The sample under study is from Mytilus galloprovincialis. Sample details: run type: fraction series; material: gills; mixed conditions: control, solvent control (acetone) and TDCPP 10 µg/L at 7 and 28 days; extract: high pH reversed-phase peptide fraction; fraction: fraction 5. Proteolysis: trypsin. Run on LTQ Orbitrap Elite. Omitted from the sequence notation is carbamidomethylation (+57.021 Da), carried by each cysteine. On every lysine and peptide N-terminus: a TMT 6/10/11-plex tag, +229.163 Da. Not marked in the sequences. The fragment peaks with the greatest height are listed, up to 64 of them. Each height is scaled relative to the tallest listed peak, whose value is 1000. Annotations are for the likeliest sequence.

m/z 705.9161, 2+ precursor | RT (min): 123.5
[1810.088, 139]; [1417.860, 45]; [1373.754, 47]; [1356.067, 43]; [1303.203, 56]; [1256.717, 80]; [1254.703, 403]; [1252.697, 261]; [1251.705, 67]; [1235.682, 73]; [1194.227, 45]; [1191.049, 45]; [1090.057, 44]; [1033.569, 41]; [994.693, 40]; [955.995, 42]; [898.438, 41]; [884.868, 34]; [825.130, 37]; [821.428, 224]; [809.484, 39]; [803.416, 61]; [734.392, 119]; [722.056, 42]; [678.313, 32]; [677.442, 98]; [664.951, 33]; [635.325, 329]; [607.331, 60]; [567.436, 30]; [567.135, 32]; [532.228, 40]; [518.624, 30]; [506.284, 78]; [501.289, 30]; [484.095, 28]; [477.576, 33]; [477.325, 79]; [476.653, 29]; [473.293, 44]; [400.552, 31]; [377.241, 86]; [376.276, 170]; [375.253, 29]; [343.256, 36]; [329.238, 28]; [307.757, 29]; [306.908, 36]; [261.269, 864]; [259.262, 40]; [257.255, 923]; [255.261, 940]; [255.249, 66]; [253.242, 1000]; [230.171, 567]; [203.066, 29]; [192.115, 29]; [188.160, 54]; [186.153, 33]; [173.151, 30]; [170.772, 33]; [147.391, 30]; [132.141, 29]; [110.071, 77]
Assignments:
230.17 → cleaved tag
635.33 → b3
821.43 → b5
376.28 → y1
734.39 → b4
677.44 → y4
377.24 → b1
477.33 → y2
506.28 → b2
803.42 → b5-H2O
607.33 → a3
Putative IDs: {"FEEVSITK": 0.99}
Mods: only the fixed ones
Theoretical neutral mass: 1409.8172 Da
Error: +0.3 ppm
Intensity explained: 23%
Taxon: Mytilus galloprovincialis
Precursor neutral mass: 1409.818 Da